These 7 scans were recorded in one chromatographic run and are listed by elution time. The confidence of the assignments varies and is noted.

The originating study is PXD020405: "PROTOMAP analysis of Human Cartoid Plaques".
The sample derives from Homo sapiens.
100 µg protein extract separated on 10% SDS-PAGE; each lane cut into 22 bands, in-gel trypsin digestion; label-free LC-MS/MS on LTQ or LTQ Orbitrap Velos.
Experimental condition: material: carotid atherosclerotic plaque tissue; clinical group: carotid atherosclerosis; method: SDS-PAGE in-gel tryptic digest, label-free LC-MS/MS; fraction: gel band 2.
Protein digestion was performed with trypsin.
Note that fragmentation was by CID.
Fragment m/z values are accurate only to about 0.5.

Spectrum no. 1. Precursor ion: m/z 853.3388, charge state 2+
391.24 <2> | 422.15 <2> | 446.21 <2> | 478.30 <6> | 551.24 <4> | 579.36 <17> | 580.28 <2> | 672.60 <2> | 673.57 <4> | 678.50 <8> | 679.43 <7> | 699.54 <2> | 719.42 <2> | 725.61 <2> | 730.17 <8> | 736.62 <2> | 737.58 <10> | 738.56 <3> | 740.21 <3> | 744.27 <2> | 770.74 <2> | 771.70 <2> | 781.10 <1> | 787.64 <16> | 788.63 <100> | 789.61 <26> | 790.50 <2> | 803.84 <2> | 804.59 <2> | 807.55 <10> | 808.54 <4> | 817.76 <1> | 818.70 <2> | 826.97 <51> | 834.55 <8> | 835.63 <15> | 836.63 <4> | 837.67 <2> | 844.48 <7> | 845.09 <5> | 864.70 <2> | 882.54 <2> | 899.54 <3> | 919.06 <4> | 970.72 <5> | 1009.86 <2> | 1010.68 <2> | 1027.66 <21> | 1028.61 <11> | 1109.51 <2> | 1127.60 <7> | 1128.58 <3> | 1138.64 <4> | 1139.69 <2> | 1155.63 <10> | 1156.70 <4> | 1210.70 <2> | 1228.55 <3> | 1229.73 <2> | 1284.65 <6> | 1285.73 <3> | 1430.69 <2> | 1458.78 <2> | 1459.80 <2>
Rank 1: C[Carbamidomethyl]SC[Propionamide]EQGYEVTSDEK - 90%
Peak assignments: {"b3": 422.15, "y4": 478.30, "b4": 551.24, "y5": 579.36, "y5 M+1": 580.28, "y6": 678.50, "b5": 679.43, "y12++": 730.17, "y7": 807.55, "y7 M+1": 808.54, "prec-H2O++": 844.48, "b7": 899.54, "y8": 970.72, "y9": 1027.66, "y9 M+1": 1028.61, "b9": 1127.60, "b9 M+1": 1128.58, "y10-NH3": 1138.64, "y10-NH3 M+1": 1139.69, "y10": 1155.63, "y10 M+1": 1156.70, "b10": 1228.55, "b10 M+1": 1229.73, "y11": 1284.65, "y11 M+1": 1285.73, "b12": 1430.69, "y12": 1458.78, "y12 M+1": 1459.80}

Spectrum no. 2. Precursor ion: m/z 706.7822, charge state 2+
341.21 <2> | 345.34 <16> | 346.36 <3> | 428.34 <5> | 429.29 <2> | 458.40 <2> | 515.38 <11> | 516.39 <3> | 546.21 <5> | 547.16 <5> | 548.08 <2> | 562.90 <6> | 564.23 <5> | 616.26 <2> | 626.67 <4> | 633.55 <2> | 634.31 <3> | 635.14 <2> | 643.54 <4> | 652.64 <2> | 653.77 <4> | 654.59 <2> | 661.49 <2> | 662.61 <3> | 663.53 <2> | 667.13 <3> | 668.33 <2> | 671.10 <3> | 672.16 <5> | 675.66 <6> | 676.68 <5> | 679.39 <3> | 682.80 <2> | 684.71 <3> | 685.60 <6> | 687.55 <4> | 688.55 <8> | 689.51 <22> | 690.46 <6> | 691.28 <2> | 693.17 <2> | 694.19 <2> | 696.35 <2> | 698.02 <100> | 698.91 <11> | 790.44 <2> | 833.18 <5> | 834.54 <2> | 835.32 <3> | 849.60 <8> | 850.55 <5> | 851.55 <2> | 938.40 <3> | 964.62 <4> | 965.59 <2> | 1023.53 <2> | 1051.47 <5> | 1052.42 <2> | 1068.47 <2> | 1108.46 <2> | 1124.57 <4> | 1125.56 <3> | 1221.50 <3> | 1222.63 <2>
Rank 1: QC[Carbamidomethyl]C[Carbamidomethyl]DC[Carbamidomethyl]C[Propionamide]GLGLR - 90%
Peak assignments: {"y3": 345.34, "y4": 458.40, "y5": 515.38, "y5 M+1": 516.39, "b4-H2O": 546.21, "b4-NH3": 547.16, "b4-NH3 M+1": 548.08, "y9++": 562.90, "b4": 564.23, "y6": 689.51, "y6 M+1": 690.46, "prec-H2O++": 698.02, "y7": 849.60, "y7 M+1": 850.55, "b7-NH3": 938.40, "y8": 964.62, "y8 M+1": 965.59, "b8-NH3": 1051.47, "b8-NH3 M+1": 1052.42, "b8": 1068.47, "b9-NH3": 1108.46, "y9": 1124.57, "b10-NH3": 1221.50, "b10-NH3 M+1": 1222.63}

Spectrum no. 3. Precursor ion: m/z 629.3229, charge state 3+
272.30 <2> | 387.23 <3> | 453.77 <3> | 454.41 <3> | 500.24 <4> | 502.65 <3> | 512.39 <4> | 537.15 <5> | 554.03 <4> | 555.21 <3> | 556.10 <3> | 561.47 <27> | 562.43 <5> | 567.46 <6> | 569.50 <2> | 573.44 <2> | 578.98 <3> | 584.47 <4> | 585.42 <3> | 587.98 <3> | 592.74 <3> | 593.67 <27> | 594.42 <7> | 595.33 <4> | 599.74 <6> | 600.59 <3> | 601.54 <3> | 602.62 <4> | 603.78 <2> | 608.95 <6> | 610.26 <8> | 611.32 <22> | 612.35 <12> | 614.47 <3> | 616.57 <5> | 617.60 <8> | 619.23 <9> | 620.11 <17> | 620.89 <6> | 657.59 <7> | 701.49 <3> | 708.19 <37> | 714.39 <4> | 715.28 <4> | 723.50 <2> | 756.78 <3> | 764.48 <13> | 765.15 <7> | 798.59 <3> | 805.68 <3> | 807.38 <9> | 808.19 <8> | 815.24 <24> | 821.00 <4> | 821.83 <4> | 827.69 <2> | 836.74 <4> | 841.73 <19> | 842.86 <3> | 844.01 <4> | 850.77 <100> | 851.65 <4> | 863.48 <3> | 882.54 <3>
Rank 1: SVATITPE[Methyl]ELNC[Carbamidomethyl]ERPR - 55%; else SVATITPEELNC[Carbamidomethyl]E[Methyl]RPR - 10%; else SVATITPEE[Methyl]LNC[Carbamidomethyl]ERPR - 10%; else SVATITPEELNC[Carbamidomethyl]ER[Methyl]PR - 10%
Same sequence; the site is what is uncertain.
Peak assignments under the best match: {"y2": 272.30, "b6": 573.44, "y11++": 708.19, "y12++": 764.48, "y13++": 815.24, "y14++": 850.77}

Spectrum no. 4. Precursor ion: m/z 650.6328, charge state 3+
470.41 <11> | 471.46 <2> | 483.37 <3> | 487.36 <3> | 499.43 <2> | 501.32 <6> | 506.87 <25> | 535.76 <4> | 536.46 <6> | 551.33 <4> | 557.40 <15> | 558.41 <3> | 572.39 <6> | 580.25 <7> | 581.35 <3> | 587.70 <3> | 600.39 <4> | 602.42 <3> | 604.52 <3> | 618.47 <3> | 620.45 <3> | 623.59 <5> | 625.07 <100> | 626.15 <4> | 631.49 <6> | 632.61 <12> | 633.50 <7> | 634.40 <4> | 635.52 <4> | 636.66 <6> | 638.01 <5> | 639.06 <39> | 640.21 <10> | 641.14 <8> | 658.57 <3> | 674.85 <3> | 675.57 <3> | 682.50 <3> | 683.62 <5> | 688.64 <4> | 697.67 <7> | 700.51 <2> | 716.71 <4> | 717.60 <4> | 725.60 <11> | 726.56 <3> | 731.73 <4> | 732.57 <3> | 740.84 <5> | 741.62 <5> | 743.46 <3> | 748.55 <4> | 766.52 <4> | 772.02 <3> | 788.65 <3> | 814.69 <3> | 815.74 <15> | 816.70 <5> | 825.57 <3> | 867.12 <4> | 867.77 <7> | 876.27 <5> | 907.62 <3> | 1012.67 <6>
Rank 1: AQTTVTC[Propionamide]MENGWSPTPR - 35%; else another sequence or form - 65%
Peak assignments: {"y4": 470.41, "y4 M+1": 471.46, "b5": 501.32, "y5": 557.40, "y5 M+1": 558.41, "b6": 602.42, "y12++": 725.60, "y6": 743.46, "b8": 907.62}

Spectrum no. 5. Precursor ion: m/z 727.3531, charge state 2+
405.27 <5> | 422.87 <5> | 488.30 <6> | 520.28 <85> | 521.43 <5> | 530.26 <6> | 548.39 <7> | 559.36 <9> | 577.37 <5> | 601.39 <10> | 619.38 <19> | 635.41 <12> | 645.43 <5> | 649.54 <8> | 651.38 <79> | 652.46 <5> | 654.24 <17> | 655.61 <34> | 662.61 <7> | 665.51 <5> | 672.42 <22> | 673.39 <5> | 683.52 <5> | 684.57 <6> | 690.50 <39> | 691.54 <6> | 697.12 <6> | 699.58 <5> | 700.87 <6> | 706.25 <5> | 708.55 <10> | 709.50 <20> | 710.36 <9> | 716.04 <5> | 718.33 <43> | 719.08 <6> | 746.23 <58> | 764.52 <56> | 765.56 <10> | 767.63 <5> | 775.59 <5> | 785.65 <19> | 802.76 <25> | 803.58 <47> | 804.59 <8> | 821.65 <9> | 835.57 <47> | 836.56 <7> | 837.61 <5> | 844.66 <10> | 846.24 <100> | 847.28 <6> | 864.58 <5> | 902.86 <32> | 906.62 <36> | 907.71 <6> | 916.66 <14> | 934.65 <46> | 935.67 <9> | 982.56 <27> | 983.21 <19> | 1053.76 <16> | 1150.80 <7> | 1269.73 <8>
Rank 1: ALSEFAALMN[Deamidated]TER - 95%
Peak assignments: {"y3": 405.27, "y4": 520.28, "y4 M+1": 521.43, "b5": 548.39, "b6-H2O": 601.39, "b6": 619.38, "y11++": 635.41, "y5": 651.38, "y5 M+1": 652.46, "b7-H2O": 672.42, "b7-H2O M+1": 673.39, "b7": 690.50, "b7 M+1": 691.54, "prec-H2O++": 718.33, "y6": 764.52, "y6 M+1": 765.56, "a8": 775.59, "b8-H2O": 785.65, "b8": 803.58, "b8 M+1": 804.59, "y7": 835.57, "y7 M+1": 836.56, "y8": 906.62, "y8 M+1": 907.71, "b9-H2O": 916.66, "b9": 934.65, "b9 M+1": 935.67, "y9": 1053.76, "b11": 1150.80, "y11": 1269.73}

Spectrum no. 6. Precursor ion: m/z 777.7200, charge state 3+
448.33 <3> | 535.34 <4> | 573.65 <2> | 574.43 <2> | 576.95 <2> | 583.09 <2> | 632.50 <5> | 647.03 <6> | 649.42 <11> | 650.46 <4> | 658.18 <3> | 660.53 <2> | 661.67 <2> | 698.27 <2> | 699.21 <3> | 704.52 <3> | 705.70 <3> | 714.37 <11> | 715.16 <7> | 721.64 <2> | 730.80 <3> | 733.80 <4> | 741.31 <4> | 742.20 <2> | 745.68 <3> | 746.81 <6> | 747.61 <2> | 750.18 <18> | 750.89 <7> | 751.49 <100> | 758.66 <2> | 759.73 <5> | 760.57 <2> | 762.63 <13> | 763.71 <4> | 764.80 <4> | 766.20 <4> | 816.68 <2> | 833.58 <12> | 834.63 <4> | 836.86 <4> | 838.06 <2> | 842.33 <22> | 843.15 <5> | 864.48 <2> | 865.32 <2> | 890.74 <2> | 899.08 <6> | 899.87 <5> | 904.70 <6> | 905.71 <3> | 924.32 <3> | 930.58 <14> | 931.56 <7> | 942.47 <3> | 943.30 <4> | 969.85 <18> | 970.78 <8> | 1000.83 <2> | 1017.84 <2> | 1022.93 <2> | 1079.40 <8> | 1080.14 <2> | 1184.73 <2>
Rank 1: DKAPGQLEC[Propionamide]ETAIAALNSC[Carbamidomethyl]LR - 65%; else another sequence or form - 35%
Peak assignments: {"y3": 448.33, "y4": 535.34, "y5": 649.42, "y5 M+1": 650.46, "b13++": 714.37, "b14++": 750.18, "y6": 762.63, "y6 M+1": 763.71, "y7": 833.58, "y7 M+1": 834.63, "b16++": 842.33, "b17++": 899.08, "y8": 904.70, "y8 M+1": 905.71, "b20++": 1079.40}

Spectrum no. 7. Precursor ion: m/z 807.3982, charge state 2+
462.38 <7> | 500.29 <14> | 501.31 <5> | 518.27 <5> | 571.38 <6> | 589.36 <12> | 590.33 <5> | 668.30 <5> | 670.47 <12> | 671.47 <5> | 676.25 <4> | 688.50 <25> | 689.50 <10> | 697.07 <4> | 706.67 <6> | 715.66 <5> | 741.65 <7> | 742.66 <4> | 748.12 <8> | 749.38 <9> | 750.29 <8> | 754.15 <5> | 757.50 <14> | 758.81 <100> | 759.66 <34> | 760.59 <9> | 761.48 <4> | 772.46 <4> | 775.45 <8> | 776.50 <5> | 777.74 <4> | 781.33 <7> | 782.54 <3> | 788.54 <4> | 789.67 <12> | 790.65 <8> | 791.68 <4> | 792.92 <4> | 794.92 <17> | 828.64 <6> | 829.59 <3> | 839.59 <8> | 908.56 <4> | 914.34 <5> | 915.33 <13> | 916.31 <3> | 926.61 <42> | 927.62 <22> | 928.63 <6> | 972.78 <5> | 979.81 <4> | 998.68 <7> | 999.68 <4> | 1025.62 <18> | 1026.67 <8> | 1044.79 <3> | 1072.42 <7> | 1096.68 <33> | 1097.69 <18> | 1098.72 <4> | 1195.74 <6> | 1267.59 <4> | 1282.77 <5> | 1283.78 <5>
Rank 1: SPFSVAVSPS[Phospho]LDLSK - 65%; else SPFSVAVSPSLDLS[Phospho]K - 15%; else SPFSVAVS[Phospho]PSLDLSK - 15%
Same sequence; the site is what is uncertain.
Peak assignments under the best match: {"y4": 462.38, "b5-H2O": 500.29, "b5-H2O M+1": 501.31, "b5": 518.27, "b6-H2O": 571.38, "b6": 589.36, "b6 M+1": 590.33, "b7-H2O": 670.47, "b7-H2O M+1": 671.47, "b7": 688.50, "b7 M+1": 689.50, "y7-H3PO4": 741.65, "y7-H3PO4 M+1": 742.66, "b8-H2O": 757.50, "prec-H3PO4++": 758.81, "b8": 775.45, "b8 M+1": 776.50, "y8-H3PO4": 828.64, "y8-H3PO4 M+1": 829.59, "y7": 839.59, "y8-H2O": 908.56, "y8": 926.61, "y10-H3PO4": 998.68, "y10-H3PO4 M+1": 999.68, "y9": 1025.62, "y9 M+1": 1026.67, "y10": 1096.68, "y11": 1195.74, "b12": 1267.59}